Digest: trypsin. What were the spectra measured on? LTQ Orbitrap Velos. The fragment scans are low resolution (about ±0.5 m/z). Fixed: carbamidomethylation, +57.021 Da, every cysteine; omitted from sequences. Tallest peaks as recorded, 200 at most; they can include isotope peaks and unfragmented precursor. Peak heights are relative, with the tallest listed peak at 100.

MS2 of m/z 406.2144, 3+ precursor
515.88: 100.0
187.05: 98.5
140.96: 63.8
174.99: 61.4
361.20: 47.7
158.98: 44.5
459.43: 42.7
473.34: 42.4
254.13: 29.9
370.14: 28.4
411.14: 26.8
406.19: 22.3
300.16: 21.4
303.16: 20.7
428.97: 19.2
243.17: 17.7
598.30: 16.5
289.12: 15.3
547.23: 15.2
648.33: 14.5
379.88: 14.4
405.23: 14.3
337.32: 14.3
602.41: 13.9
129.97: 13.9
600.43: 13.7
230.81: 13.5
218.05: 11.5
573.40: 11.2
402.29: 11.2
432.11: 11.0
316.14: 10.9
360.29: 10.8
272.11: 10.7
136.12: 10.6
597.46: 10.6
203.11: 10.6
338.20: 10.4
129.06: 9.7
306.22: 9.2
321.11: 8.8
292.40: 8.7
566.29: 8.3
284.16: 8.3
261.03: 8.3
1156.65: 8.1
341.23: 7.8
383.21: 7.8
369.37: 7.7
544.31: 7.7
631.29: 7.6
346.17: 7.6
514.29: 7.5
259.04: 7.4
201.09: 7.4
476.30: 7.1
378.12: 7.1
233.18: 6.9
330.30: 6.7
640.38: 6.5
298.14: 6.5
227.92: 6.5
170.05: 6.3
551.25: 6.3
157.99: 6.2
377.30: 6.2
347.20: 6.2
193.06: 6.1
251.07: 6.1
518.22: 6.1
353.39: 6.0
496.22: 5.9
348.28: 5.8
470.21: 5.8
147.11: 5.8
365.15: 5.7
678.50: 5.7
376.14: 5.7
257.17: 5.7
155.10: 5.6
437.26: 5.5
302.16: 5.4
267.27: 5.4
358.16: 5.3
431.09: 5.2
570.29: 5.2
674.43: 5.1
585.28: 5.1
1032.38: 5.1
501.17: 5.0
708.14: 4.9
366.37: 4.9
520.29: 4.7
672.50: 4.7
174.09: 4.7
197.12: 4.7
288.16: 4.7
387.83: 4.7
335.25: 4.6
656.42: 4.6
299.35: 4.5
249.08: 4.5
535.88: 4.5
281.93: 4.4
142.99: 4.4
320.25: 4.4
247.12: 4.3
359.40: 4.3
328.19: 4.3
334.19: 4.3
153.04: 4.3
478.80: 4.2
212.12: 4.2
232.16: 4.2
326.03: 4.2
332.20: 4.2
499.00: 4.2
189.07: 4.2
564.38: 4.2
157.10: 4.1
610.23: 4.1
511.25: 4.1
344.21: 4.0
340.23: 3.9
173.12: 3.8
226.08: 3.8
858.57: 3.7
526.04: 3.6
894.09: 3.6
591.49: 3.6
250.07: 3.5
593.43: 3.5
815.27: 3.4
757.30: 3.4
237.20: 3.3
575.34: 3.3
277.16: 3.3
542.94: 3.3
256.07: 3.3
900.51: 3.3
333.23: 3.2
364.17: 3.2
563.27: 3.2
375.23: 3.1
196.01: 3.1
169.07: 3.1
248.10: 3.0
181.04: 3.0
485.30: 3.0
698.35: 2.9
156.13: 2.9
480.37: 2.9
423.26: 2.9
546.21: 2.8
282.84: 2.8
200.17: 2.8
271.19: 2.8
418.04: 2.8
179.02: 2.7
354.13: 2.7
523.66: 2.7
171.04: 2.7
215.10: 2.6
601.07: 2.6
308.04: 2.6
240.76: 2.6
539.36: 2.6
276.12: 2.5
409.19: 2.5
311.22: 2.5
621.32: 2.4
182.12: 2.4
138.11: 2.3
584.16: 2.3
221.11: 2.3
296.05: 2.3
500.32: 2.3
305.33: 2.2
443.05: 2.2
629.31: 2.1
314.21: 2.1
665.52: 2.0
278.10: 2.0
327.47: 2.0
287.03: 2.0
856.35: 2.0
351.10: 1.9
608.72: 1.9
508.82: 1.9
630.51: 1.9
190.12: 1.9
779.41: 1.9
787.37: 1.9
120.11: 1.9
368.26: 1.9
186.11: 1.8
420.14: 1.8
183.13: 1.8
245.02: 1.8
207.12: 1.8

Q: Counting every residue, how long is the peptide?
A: It contains 11 residues.

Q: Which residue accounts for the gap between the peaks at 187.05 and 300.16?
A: gap=113.11; residue=leucine or isoleucine (L/I); residue mass=113.08

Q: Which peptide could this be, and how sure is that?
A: ADLEDAEAVKR
Probability: 99%
Could also be: none

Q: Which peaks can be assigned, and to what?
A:
- a2, 158.98
- y1, 174.99
- b2, 187.05
- a3, 272.11
- b3, 300.16
- y2, 303.16
- y6++, 337.32
- y3, 402.29
- b4-H2O, 411.14
- y8++, 459.43
- y4, 473.34
- y9++, 515.88
- b5, 544.31
- y10++, 573.40
- y5, 602.41
- b8, 815.27

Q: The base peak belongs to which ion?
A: The signal at m/z 515.88 is annotated y9++: the last 9 residues (LEDAEAVKR), charge 2+.